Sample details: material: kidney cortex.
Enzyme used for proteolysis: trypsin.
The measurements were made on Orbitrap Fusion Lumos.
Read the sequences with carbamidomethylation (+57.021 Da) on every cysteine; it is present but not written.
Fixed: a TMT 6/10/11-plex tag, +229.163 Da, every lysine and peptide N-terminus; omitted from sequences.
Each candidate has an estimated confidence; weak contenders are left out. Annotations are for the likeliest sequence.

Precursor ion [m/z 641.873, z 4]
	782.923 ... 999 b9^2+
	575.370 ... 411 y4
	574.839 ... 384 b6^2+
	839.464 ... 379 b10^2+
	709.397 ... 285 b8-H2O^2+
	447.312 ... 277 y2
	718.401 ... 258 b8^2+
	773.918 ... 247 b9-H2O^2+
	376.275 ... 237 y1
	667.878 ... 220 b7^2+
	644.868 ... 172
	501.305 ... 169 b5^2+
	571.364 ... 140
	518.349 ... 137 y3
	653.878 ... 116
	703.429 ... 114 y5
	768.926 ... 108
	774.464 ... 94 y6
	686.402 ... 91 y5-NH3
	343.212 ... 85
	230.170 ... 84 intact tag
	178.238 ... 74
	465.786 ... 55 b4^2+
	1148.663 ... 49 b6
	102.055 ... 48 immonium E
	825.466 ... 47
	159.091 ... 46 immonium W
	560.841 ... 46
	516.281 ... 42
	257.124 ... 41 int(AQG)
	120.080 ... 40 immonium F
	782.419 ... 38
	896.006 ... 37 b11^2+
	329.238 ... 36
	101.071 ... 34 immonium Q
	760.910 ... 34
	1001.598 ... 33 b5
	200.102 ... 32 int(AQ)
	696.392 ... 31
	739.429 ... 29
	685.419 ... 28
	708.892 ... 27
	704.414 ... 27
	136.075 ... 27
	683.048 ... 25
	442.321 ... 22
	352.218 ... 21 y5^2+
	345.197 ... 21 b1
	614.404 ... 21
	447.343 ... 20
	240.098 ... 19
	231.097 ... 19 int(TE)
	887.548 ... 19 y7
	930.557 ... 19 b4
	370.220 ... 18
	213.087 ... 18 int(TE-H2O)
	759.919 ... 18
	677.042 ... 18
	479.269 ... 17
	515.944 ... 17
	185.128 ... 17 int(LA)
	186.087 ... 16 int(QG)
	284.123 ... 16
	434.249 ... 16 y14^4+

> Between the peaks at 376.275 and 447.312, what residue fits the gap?
The observed gap, 71.037, agrees with the residue mass of alanine (A), 71.037.

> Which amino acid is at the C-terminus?
It is lysine (K).

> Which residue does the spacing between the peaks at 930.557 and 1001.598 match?
The match is alanine (A): gap 71.041, residue mass 71.037.

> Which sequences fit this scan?
DKEVAFWTELLAQGAAK [0.99]